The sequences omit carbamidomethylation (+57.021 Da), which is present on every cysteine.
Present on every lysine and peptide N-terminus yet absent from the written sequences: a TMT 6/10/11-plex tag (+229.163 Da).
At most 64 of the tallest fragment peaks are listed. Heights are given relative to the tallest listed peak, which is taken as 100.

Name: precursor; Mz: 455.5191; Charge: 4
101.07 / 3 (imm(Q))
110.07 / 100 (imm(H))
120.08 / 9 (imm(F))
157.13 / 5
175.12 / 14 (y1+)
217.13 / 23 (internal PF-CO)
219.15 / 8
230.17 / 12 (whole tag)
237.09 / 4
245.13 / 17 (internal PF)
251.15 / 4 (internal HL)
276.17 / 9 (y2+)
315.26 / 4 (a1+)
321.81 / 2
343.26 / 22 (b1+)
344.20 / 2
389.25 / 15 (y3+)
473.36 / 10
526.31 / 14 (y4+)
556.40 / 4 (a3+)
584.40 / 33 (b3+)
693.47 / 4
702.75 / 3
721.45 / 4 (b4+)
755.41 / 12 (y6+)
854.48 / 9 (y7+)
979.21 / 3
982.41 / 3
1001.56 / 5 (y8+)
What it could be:
- LLQHPFVTQHLTR: 99%
PTMs: only the fixed ones; Chemical formula: C81[13C]4H136N23[15N]O20; Precursor mass error: +0.3 ppm; Backbone bonds with an ion: 10 of 12; Source protein: Mitogen-activated protein kinase kinase kinase kinase 3 (MAP4K3, Q8IVH8); Protein positions: 267-279; Species: Homo sapiens

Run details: The sample originates from Homo sapiens. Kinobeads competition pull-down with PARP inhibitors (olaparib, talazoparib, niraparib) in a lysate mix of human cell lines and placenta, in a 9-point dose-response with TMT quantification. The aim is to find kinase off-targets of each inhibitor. Sample details: material: lysate mix of HEK293, K-562, HepG2 cells and placenta; method: kinobeads pull-down, TMT labelled. Protease used: trypsin.